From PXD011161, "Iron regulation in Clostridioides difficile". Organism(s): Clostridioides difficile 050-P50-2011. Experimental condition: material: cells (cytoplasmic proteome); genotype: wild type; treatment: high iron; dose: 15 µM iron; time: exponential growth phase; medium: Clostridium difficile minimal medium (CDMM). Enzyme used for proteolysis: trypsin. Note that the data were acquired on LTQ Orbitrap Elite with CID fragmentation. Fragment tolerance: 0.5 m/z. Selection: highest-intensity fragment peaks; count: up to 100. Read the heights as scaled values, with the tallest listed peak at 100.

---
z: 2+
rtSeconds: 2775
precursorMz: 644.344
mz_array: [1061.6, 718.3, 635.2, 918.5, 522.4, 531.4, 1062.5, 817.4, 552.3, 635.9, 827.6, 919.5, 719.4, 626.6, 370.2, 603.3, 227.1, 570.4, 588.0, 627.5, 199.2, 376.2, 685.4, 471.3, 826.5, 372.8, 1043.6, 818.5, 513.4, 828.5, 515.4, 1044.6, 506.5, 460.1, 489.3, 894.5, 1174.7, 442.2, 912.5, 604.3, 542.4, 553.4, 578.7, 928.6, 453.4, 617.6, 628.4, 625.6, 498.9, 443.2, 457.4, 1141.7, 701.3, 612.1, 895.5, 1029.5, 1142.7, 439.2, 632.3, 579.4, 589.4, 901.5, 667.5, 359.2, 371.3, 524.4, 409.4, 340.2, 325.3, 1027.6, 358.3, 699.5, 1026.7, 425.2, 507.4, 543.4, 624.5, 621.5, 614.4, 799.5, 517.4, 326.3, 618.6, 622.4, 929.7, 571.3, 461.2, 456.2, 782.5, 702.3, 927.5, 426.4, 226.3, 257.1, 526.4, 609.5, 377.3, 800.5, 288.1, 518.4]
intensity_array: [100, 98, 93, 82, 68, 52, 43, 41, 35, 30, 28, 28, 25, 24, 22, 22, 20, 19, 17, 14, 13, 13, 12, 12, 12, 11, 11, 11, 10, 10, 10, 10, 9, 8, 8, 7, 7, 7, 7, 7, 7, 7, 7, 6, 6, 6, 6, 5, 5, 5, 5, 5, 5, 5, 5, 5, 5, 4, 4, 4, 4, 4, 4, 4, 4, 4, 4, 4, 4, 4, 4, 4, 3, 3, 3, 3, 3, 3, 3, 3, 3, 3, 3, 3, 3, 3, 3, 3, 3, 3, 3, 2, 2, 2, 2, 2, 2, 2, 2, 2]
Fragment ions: y(3)+ 376.2 | y(4)+ 489.3 | y(5)+ 603.3 | y(6)+ 718.3 | y(7)+ 817.4 | y(8)+ 918.5 | y(9)+ 1061.6 | y(9)++ 531.4 | y(10)++ 588.0 | b(2)+ 227.1 | b(3)+ 370.2 | b(4)+ 471.3 | b(5)+ 570.4 | b(6)+ 685.4 | b(8)+ 912.5 | b(9)+ 1026.7 | b(10)+ 1141.7 | y(3)-NH3+ 359.2 | y(6)-NH3+ 701.3 | y(8)-NH3+ 901.5 | y(9)-H2O+ 1043.6 | y(9)-H2O++ 522.4 | b(4)-H2O+ 453.4 | b(5)-H2O+ 552.3 | b(7)-NH3+ 782.5 | b(8)-H2O+ 894.5 | a(2)+ 199.2 | a(5)+ 542.4 | parent-H2O++ 635.2 | b(3)+ M+1 371.3 | y(3)+ M+1 377.3 | b(5)-H2O+ M+1 553.4 | b(5)+ M+1 571.3 | y(5)+ M+1 604.3 | y(6)-NH3+ M+1 702.3 | y(6)+ M+1 719.4 | y(7)+ M+1 818.5 | y(8)+ M+1 919.5 | y(9)+ M+1 1062.5 | b(10)+ M+1 1142.7
Candidate peptides:
1) ILE(+14.02)TVDNLNDK | highly likely, 90%
PTMs: methylation on E3
Molecular formula: C55H94N14O21
Calculated monoisotopic mass: 1286.6718 Da
Intensity explained: 72%